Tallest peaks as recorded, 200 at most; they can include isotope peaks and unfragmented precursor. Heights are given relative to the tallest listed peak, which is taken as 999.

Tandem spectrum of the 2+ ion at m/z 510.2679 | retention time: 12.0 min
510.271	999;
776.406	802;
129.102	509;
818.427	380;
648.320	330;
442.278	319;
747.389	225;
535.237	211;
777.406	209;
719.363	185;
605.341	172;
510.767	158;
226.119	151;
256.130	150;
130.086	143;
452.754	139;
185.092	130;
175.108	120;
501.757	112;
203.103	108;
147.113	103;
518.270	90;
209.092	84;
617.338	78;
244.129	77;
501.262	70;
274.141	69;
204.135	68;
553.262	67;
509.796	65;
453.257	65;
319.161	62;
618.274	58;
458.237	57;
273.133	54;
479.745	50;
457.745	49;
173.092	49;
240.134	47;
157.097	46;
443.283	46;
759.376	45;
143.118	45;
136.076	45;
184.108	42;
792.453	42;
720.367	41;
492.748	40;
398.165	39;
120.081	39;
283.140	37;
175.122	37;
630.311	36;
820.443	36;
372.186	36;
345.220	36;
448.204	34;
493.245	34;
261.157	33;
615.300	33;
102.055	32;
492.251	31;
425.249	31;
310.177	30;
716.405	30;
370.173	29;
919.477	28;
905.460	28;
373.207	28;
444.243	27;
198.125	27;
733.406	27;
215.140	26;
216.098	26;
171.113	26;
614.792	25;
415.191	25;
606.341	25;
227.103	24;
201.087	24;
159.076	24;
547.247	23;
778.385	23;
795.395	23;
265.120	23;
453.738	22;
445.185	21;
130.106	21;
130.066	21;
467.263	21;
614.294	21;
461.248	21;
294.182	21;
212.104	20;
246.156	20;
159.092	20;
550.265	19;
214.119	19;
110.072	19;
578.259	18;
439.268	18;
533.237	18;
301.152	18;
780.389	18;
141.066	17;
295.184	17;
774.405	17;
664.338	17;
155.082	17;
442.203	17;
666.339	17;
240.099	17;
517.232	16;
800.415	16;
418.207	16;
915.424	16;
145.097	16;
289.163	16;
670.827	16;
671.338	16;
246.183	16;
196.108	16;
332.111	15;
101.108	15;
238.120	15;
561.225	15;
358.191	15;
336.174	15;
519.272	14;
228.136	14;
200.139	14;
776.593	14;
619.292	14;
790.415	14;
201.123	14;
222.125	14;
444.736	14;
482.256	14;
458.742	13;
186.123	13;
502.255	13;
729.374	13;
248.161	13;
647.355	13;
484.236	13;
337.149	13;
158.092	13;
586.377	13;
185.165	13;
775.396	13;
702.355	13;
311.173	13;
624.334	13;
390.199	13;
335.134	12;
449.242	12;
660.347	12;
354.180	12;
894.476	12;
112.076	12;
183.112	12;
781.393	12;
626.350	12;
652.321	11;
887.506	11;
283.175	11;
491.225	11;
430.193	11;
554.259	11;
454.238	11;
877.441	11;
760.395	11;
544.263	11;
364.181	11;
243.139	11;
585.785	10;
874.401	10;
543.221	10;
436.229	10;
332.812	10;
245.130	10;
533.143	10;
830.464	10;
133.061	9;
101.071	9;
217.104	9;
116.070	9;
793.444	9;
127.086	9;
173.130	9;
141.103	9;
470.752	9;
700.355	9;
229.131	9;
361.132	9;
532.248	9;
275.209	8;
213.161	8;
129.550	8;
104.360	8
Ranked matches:
  DKGNYPVAR 99%
Mass error: +1.6 ppm
Cleavages seen: 8 of 8
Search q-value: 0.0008
From protein: TonB-dependent receptor plug (Celly_2491, F0RI27)
Taxon: Cellulophaga lytica
Neutral mass: 1018.521 Da
Order taken from the database: none
Identified fragments: 101.11 imm(K), 136.08 imm(Y), 158.09 y1-NH3, 175.12 y1, 226.12 b2-H2O, 227.10 b2-NH3, 229.13 y2-NH3, 244.13 b2, 245.13 b2 iso1, 246.16 y2, 283.14 b3-H2O, 301.15 b3, 335.13 internal GNY, 345.22 y3, 398.17 b4-NH3, 415.19 b4, 425.25 y4-NH3, 442.28 y4, 443.28 y4 iso1, 444.24 y8-NH3^2, 452.75 y8^2, 453.26 y8^2 iso1, 501.26 parent-H2O^2, 501.76 parent-NH3^2, 502.26 parent-NH3^2 iso1, 510.27 parent^2, 550.27 a5, 561.23 b5-NH3, 578.26 b5, 605.34 y5, 606.34 y5 iso1, 702.36 y6-NH3, 759.38 y7-NH3, 776.41 y7, 777.41 y7 iso1

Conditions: The study's record names Cellulophaga lytica and Pseudosulfitobacter pseudonitzschiae. Sample conditions: material: cells from agar colonies; medium: RMAR agar (1.2% agar). The peptides result from digestion with trypsin. Recorded with HCD fragmentation (instrument: Orbitrap Exploris 480).